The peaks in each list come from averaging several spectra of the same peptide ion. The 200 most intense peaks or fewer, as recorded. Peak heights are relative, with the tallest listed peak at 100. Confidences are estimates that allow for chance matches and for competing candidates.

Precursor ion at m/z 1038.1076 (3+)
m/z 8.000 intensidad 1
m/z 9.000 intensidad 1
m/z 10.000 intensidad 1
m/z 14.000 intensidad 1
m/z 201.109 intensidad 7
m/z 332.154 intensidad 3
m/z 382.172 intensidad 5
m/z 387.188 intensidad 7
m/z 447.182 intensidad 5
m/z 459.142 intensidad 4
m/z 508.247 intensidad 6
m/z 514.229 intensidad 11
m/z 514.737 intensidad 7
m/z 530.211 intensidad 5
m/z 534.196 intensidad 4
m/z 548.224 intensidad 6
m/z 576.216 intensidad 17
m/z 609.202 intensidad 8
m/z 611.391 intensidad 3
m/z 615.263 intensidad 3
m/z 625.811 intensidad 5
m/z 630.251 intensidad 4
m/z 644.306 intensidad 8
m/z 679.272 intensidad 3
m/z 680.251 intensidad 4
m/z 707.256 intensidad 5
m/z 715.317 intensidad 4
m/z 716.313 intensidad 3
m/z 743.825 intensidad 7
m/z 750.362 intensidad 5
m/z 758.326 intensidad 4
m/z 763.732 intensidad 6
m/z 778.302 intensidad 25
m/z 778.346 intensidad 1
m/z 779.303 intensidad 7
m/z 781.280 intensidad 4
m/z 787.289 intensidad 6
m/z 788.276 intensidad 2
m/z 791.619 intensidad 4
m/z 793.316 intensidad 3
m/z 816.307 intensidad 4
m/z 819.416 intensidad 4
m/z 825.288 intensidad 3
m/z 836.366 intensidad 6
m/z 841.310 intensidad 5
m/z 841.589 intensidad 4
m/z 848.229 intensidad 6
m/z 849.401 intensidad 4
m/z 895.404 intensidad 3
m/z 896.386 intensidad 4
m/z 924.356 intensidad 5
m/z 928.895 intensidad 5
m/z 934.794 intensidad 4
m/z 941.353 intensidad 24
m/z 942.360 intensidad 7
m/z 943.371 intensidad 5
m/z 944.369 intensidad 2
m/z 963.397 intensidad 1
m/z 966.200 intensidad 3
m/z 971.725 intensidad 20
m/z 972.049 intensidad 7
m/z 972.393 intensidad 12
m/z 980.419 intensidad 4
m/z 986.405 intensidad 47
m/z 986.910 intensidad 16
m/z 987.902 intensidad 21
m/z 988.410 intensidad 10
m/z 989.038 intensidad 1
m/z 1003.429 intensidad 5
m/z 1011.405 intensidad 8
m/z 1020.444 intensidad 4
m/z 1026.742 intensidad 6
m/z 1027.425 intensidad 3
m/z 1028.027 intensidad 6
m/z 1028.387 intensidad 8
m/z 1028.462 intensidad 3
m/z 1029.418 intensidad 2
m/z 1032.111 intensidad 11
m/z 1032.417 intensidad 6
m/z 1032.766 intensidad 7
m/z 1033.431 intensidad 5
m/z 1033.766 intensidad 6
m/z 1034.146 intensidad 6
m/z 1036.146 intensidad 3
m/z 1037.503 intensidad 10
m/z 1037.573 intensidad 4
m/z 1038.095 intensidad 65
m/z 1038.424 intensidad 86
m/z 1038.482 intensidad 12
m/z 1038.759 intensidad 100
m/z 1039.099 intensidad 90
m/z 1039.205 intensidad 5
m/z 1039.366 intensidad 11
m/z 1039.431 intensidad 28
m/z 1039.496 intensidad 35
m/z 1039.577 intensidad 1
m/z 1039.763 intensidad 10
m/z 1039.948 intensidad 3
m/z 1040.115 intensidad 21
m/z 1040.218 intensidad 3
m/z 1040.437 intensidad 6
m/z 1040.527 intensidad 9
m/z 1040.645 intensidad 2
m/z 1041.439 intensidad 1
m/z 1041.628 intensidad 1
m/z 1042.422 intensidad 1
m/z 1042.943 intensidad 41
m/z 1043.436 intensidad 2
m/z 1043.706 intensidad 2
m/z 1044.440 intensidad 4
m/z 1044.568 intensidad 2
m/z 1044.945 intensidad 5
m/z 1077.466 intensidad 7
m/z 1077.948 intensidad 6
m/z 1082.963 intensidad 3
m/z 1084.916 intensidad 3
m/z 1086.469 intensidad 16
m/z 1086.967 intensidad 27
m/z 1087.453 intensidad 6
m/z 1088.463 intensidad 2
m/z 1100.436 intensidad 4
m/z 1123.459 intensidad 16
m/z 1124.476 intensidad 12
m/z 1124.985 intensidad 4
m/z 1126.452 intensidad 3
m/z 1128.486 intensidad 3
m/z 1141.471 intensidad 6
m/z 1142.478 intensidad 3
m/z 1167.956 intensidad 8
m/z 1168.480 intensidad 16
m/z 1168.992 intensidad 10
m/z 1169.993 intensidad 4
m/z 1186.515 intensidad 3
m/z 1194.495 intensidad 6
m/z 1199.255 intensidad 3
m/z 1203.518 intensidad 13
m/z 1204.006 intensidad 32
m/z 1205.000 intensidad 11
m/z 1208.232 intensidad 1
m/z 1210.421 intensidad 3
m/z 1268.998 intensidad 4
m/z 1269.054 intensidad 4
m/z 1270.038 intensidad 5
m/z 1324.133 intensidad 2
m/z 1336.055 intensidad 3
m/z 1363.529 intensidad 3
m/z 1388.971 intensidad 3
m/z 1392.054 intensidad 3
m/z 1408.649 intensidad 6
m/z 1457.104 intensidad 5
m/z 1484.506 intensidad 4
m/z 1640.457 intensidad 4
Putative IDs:
#1 TVMDEMAYSIN[Deamidated]GENAHYGTPTNPC[Carbamidomethyl]APDR (confidence 45%)
#2 TVMDEMAYSINGENAHYGTPTN[Deamidated]PC[Carbamidomethyl]APDR (confidence 30%)
#3 TVMDEMAYSINGEN[Deamidated]AHYGTPTNPC[Carbamidomethyl]APDR (confidence 10%)
These differ only in where the modification sits.
Annotation (first sequence): {"332.154": "b3", "387.188": "y3", "447.182": "b4", "514.229": "y9^2+", "514.737": "y9^2+ M+1", "548.224": "a5", "576.216": "b5", "679.272": "a6", "707.256": "b6", "715.317": "y6", "716.313": "y6 M+1", "778.302": "b7", "779.303": "b7 M+1", "928.895": "y17^2+", "941.353": "b8", "942.360": "b8 M+1", "943.371": "b8 M+2", "944.369": "b8 M+3", "986.405": "y18^2+", "986.910": "y18^2+ M+1", "1027.425": "y9", "1028.387": "b9", "1032.111": "precursor-H2O^3+", "1032.417": "precursor-NH3^3+", "1032.766": "precursor-NH3^3+ M+1", "1038.095": "precursor^3+", "1038.424": "precursor^3+ M+1", "1038.759": "precursor^3+ M+2", "1039.099": "precursor^3+ M+3", "1042.943": "y19^2+", "1043.436": "y19^2+ M+1", "1077.466": "y20-H2O^2+", "1077.948": "y20-NH3^2+", "1082.963": "b20-H2O^2+", "1086.469": "y20^2+", "1086.967": "y20^2+ M+1", "1087.453": "y20^2+ M+2", "1123.459": "b10-H2O", "1124.476": "b10-H2O M+1", "1128.486": "y10", "1141.471": "b10", "1142.478": "b10 M+1", "1167.956": "y21^2+", "1168.480": "y11-NH3", "1194.495": "y22-H2O^2+", "1203.518": "y22^2+", "1204.006": "y22^2+ M+1", "1269.054": "y23^2+", "1363.529": "b25^2+"}

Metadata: The sample originates from Zea mays. Note that fragmentation was by CID.